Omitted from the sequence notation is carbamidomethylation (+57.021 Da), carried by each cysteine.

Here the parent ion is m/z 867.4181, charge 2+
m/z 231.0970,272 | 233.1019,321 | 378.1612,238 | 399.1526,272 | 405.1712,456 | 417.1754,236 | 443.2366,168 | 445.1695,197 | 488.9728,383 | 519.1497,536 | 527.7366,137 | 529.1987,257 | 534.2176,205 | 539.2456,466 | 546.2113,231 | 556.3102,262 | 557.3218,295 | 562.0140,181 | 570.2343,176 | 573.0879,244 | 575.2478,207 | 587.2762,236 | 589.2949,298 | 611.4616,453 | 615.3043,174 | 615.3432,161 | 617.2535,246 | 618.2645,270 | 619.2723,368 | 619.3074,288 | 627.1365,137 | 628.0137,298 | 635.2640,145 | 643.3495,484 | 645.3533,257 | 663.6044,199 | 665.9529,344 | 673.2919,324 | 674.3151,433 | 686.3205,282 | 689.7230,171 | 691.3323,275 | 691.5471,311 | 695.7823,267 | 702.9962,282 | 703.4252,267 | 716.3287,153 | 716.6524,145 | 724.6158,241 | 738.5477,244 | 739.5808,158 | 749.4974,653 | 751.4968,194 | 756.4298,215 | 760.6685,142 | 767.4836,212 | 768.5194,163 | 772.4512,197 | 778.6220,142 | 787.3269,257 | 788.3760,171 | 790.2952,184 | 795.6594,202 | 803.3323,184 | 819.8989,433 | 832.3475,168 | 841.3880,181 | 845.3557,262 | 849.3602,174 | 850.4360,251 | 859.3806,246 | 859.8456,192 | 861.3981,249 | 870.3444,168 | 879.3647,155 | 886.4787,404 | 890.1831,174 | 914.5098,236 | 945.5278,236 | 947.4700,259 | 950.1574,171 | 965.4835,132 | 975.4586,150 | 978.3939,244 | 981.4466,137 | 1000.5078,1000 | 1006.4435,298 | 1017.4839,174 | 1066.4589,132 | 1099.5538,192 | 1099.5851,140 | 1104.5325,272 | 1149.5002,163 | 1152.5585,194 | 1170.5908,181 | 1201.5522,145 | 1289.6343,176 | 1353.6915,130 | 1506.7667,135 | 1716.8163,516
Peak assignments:
231.0970 b_2
378.1612 b_3
443.2366 y_4
546.2113 b_5-H2O
556.3102 y_5
617.2535 b_6-H2O
635.2640 b_6
643.3495 y_6
716.3287 b_7-H2O
756.4298 y_7
849.3602 b_8
978.3939 b_9
1000.5078 y_9
1099.5851 y_10
1170.5908 y_11
Candidates, best first:
* TEFDAAVDELSLNPGR (99%)
Modifications: none | Molecular formula: C74H116N20O28 | Monoisotopic mass: 1732.8268 Da | Error: -3.0 ppm | Explained intensity: 17% | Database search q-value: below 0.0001 | From protein: Hexokinase-2 (HK2, A0A3Q1LZ02) | Species: Bos taurus | Neutral mass: 1732.822 Da | Residues whose order the peaks leave open: T1-E2, D4-A5, N13-R16

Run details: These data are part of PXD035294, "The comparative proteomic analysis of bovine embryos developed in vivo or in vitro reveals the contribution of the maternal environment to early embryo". Taxonomy: Bos taurus. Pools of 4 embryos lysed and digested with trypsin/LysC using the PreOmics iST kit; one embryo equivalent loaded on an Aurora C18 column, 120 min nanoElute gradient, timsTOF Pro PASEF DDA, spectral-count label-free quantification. Recorded for this sample: material: pool of 4 embryos; time: 8-12 cell stage. The protease here was trypsin. Source instrument: timsTOF.